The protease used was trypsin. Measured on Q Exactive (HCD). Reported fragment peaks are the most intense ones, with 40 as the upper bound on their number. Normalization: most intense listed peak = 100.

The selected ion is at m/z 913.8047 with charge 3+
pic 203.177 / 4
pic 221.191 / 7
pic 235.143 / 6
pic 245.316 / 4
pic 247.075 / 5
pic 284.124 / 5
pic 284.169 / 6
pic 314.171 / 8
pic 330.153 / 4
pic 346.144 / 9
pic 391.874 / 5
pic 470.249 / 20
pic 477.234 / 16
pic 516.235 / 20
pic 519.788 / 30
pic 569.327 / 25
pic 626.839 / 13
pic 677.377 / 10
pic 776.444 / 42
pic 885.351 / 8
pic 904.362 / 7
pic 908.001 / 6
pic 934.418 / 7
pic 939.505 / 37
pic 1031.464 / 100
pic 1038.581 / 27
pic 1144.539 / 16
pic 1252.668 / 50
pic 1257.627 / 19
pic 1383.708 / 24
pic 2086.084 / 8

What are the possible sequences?
(pyro)-QQRPLAVYVVDMVLLPGEMFGEHK
Confidence: 0.99
Other candidates: none

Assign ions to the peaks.
DM internal: 247.075
PGE internal: 284.124
y2: 284.169
VVD internal: 314.171
VDM internal: 346.144
b8(2+): 470.249
YVVD internal: 477.234
y9(2+): 516.235
b9(2+): 519.788
b10(2+): 569.327
b11(2+): 626.839
b6: 677.377
b7: 776.444
y8: 934.418
b8: 939.505
y9: 1031.464
b9: 1038.581
y10: 1144.539
b11: 1252.668
y11: 1257.627
b12: 1383.708

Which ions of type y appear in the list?
y2, y8, y9, y10 and y11.